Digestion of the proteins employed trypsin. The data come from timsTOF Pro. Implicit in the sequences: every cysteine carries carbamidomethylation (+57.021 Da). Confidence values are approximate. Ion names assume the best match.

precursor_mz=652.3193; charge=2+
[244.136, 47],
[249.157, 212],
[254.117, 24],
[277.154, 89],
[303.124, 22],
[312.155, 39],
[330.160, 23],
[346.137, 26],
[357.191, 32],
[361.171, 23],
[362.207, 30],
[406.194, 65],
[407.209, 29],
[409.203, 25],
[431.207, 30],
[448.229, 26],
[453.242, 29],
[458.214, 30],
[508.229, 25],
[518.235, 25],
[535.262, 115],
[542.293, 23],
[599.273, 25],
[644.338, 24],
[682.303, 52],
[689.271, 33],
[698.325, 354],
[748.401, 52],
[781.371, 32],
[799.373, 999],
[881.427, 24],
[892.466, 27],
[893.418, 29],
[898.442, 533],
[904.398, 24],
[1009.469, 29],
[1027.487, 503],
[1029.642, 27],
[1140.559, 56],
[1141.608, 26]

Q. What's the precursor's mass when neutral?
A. First m/z − 1.00728, then × 2: 1302.624 Da.

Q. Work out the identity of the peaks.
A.
y6 799.373
y7 898.442
y8 1027.487
y5 698.325
a2 249.157
y4 535.262
b2 277.154
b3 406.194
y9 1140.559
y6-H2O 781.371
y3-NH3 431.207
y8-H2O 1009.469
y3 448.229
y4-NH3 518.235
y7-NH3 881.427

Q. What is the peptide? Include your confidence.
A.
1. YLEVTYSCIR, firm, 99%